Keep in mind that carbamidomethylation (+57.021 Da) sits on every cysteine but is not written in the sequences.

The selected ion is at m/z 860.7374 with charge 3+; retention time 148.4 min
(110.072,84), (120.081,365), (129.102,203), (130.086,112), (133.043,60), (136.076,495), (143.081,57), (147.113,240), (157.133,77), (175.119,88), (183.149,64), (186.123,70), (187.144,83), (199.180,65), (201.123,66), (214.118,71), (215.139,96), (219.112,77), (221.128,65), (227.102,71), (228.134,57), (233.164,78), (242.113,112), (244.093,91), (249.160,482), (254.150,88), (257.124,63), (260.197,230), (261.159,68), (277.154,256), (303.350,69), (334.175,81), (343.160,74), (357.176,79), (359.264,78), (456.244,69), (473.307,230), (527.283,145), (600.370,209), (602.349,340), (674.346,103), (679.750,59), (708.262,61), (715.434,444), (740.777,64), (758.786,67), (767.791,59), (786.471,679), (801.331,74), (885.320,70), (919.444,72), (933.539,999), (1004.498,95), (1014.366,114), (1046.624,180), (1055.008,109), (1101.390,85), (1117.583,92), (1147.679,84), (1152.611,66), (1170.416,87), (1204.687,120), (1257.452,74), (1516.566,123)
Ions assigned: y1+ +K 147.11 | y2+ +L 260.20 | y3+ +V 359.26 | y4+ +N 473.31 | y5+ +E 602.35 | y6+ +I 715.43 | y7+ +A 786.47 | y8+ +F 933.54 | y9+ +L 1046.62 | y10+ +T 1147.68 | y11+ +G 1204.69 | b2+ +YL 277.15 | b3+ +G 334.18 | b8+ 885.32 | b9+ +E 1014.37 | b10+ +S 1101.39 | y1-H2O+ 129.10 | y1-NH3+ 130.09 | y17-H2O++ 919.44 | b11-H2O+ 1170.42 | b12-H2O+ 1257.45 | b15-H2O+ 1516.57 | a2+ 249.16 | internal NV-CO 186.12 | internal TL-CO 187.14 | internal NV 214.12 | internal TL 215.14 | internal FA 219.11 | internal LF-CO 233.16 | internal EN 244.09 | internal LF 261.16 | internal ENV 343.16 | internal IEN 357.18 | internal IENV 456.24 | imm(F) 120.08 | imm(C(cam)) 133.04 | imm(Y) 136.08
Best hit: YLGSCSGCESSSTGTLFAIENVLK
P(correct): 99%
Formula: C109H174N28O40S2
Precursor error: +0.8 ppm
Intensity explained: 76%
Backbone bonds with an ion: 16 of 23
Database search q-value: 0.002
Observed mass: 2579.190 Da
Order not fixed by the main ion series: Y1-L2, S4-C8, S11-T13

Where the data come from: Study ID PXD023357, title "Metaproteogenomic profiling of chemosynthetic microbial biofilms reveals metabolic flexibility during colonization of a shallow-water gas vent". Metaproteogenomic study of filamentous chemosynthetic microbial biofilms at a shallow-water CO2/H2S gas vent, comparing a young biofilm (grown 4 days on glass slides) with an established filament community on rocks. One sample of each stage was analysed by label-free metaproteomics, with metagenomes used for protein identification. Conditions of this sample: organism: microbial mat metagenome (Epsilon- and Gammaproteobacteria); material: filamentous microbial biofilm; setting: shallow-water marine gas vent, about 3 m depth; extract: total protein, Laemmli buffer and urea, in-gel trypsin digest; method: label-free nanoLC-MS/MS, C18, Q Exactive HF, data-dependent acquisition. Enzyme: trypsin.